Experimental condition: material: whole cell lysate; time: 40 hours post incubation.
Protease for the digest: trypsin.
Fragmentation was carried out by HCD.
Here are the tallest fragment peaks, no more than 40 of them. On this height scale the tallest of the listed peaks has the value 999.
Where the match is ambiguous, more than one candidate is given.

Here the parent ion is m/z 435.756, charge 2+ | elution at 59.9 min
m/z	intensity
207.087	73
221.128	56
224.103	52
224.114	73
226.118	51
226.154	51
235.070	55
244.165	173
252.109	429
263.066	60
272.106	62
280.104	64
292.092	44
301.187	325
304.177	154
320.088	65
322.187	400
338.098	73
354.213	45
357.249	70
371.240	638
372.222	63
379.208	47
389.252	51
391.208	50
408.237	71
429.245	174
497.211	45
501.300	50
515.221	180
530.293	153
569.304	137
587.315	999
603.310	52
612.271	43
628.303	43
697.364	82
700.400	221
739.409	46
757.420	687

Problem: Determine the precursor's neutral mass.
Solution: 869.497 Da, where the mass equals 2 times (m/z − 1.00728).

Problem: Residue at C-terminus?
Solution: K = lysine.

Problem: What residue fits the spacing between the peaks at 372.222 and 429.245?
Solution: The two peaks differ by 57.023; this matches glycine (G), residue mass 57.021.

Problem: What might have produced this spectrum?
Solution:
- LGIGTGAGPK: 0.99

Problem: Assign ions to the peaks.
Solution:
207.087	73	?
221.128	56	?
224.103	52	?
224.114	73	?
226.118	51	internal-AGP
226.154	51	y(2)-H2O
235.070	55	?
244.165	173	y(2)
252.109	429	?
263.066	60	?
272.106	62	?
280.104	64	?
292.092	44	?
301.187	325	y(3)
304.177	154	?
320.088	65	?
322.187	400	?
338.098	73	?
354.213	45	y(4)-H2O
357.249	70	?
371.240	638	?
372.222	63	y(4)
379.208	47	?
389.252	51	?
391.208	50	?
408.237	71	?
429.245	174	y(5)
497.211	45	?
501.300	50	?
515.221	180	?
530.293	153	y(6)
569.304	137	y(7)-H2O
587.315	999	y(7)
603.310	52	?
612.271	43	?
628.303	43	?
697.364	82	?
700.400	221	y(8)
739.409	46	y(9)-H2O
757.420	687	y(9)